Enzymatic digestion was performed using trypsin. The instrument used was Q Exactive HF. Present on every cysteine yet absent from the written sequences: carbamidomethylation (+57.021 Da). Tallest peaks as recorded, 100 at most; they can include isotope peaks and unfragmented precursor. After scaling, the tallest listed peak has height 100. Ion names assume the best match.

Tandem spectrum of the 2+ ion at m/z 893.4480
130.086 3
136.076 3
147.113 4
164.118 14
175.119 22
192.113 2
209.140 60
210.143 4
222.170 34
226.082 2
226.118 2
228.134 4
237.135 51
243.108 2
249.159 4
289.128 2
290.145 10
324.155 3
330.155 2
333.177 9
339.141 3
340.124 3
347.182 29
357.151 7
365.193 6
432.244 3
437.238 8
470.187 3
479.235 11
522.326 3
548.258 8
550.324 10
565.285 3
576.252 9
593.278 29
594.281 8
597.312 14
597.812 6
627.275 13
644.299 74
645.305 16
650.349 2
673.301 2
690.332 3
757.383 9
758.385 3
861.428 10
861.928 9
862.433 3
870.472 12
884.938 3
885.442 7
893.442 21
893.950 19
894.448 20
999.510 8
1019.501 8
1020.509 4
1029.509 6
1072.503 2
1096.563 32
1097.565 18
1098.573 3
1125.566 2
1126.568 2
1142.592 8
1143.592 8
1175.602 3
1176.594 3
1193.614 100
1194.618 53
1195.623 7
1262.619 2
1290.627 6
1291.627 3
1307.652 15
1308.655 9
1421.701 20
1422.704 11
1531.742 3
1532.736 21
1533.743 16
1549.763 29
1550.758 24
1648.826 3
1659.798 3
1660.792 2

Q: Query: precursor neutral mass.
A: 1784.881 Da, found by subtracting 1.00728 from the m/z and multiplying the difference by 2.

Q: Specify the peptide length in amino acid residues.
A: The peptide has 15 residues.

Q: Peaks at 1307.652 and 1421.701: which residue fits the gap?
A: Between the peaks lies a gap of 114.049, matching asparagine (N), for which the residue mass is 114.043.

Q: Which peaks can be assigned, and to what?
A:
175.12 y1
290.15 y2
644.30 y5
757.38 y6
870.47 y7
999.51 y8
1096.56 y9
1193.61 y10
597.31 y10++
1307.65 y11
1421.70 y12
1549.76 y13
1648.83 y14
237.14 b2
365.19 b3
479.24 b4
593.28 b5
690.33 b6
1029.51 b9
1142.59 b10
627.28 y5-NH3
1175.60 y10-H2O
1290.63 y11-NH3
1531.74 y13-H2O
1532.74 y13-NH3
347.18 b3-H2O
576.25 b5-NH3
673.30 b6-NH3
1125.57 b10-NH3
209.14 a2
565.29 a5
884.94 p-NH3++
893.44 p++
226.12 int(PQ)
228.13 int(VQ)
243.11 int(QN)
324.16 int(PPE)
357.15 int(QNN)
437.24 int(PPEL)
470.19 int(PQED)
550.32 int(PPELI)
210.14 a2 M+1
594.28 b5 M+1
597.81 y10++ M+1
645.31 y5 M+1
758.39 y6 M+1
893.95 p++ M+1
894.45 p++ M+2
1097.57 y9 M+1
1098.57 y9 M+2
1126.57 b10-NH3 M+1
1143.59 b10 M+1
1194.62 y10 M+1
1195.62 y10 M+2
1291.63 y11-NH3 M+1
1308.66 y11 M+1
1422.70 y12 M+1
1533.74 y13-NH3 M+1
1550.76 y13 M+1

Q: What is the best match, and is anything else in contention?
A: {"HVQNNPPELIPQEDR": "confident, 99%"}